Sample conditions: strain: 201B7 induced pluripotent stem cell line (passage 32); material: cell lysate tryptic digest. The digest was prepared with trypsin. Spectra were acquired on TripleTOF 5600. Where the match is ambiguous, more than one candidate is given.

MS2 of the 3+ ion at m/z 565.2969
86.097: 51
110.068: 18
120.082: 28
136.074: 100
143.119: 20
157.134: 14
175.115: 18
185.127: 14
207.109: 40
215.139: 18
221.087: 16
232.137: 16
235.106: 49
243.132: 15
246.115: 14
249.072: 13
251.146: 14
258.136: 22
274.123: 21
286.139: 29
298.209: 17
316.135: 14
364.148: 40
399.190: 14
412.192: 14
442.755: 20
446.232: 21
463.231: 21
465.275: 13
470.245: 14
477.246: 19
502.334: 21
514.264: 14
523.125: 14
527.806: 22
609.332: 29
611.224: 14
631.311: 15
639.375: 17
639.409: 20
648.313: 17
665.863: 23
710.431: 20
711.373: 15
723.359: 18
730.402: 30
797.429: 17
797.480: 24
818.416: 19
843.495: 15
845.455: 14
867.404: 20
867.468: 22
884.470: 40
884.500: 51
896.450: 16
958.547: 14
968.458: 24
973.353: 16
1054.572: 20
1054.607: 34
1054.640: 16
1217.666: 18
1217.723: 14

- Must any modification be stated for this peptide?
  No, none to report.

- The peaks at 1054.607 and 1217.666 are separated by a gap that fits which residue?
  They sit 163.059 apart, and that matches tyrosine (Y) (residue mass 163.063).

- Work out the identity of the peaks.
  502.334 -> y4+, 710.431 -> y6+ +AH, 884.500 -> y8+ +SS, 442.755 -> y8++, 1054.607 -> y10+ +GI, 527.806 -> y10++, 1217.666 -> y11+ +Y, 609.332 -> y11++, 730.402 -> y13++ +EI, 235.106 -> b2+ +YA, 364.148 -> b3+ +E, 867.468 -> y8-NH3+, 207.109 -> a2+, 86.097 -> imm(L/I), 136.074 -> imm(Y)

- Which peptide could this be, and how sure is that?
  YAEIYGISSAHTLLR [firm, 99%]

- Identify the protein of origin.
  Alpha-aminoadipic semialdehyde synthase, mitochondrial (AASS, Q9UDR5), residues 708 to 722.

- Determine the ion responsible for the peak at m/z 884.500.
  Ion y8+ is the peak at m/z 884.500: the last 8 residues (SSAHTLLR), charge 1+.

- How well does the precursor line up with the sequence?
  The calculated value is m/z 565.3018, and the resulting error is -8.6 ppm.

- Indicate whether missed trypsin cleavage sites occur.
  No missed cleavages.